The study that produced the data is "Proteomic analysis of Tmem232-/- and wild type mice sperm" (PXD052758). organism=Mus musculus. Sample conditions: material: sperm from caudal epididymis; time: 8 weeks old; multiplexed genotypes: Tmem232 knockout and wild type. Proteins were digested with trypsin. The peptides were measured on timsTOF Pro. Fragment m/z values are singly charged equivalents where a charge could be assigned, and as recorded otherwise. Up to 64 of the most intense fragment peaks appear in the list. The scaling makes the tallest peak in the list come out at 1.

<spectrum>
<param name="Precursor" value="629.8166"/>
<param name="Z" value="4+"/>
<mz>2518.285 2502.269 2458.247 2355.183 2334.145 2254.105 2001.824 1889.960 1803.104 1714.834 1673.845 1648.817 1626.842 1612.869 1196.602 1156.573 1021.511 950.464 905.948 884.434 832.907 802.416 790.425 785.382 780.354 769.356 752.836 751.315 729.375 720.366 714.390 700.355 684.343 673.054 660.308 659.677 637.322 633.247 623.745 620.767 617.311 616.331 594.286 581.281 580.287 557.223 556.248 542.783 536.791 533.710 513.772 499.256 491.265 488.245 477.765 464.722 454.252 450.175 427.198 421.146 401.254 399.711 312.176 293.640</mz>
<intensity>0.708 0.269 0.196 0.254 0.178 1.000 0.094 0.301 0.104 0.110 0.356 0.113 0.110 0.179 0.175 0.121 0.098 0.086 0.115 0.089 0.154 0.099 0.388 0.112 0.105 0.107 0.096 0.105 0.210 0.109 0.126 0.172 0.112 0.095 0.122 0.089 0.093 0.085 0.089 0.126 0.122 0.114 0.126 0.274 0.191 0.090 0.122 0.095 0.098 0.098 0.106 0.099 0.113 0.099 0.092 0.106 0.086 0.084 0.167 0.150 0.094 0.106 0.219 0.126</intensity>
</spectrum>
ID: YVGTWVHGQQEGAAELIHLN[Deamidated]HR
Probability: 90%
Runners-up: -
Modified residues: deamidation on N20; Chemical formula: C112H166N34O33; Monoisotopic mass: 2515.2357 Da; Backbone bonds with an ion: 9 of 21; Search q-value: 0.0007; Species: Mus musculus; Measured neutral mass: 2515.237 Da; Order not fixed by the main ion series: Y1-V2, G3-W5, G8-Q10, G12-L16, I17-L19, H21-R22
Annotation: y2 = 312.176, y3 = 427.198, y6 = 790.425, y11++ = 616.331, y15 = 1673.845, y16++ = 905.948, y17+++ = 637.322, y20 = 2254.105, b10 = 1156.573